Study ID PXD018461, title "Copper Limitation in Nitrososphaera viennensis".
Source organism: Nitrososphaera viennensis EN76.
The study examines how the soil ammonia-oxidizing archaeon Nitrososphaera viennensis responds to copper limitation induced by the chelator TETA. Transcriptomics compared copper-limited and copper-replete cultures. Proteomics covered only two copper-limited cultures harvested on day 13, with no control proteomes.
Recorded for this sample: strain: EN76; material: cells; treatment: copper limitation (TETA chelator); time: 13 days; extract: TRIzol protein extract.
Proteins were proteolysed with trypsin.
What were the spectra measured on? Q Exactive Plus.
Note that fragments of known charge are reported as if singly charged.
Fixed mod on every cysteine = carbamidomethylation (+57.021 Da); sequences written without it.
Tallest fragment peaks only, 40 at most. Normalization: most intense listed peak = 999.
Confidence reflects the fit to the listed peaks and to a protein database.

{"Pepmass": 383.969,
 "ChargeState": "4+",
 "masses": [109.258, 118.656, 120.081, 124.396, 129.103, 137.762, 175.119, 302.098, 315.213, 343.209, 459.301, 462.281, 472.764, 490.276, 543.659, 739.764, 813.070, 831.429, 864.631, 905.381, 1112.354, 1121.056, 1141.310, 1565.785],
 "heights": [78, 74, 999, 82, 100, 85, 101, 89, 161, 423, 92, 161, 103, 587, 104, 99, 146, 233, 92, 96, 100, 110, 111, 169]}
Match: RSVFVLDEQGKVR [0.99]
PTMs: none
Calculated monoisotopic mass: 1531.8471 Da
Intensity explained: 65%
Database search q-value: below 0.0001
Protein: Alkyl hydroperoxide reductase (NVIE_013750, A0A060HG58)
Protein positions: 135-147
Species: Nitrososphaera viennensis
Neutral mass: 1531.847 Da
Peak labels: immonium F (120.081) | y1 (175.119) | a3 (315.213) | b3 (343.209) | y4 (459.301) | a4 (462.281) | y8++ (472.764) | b4 (490.276) | y7 (831.429)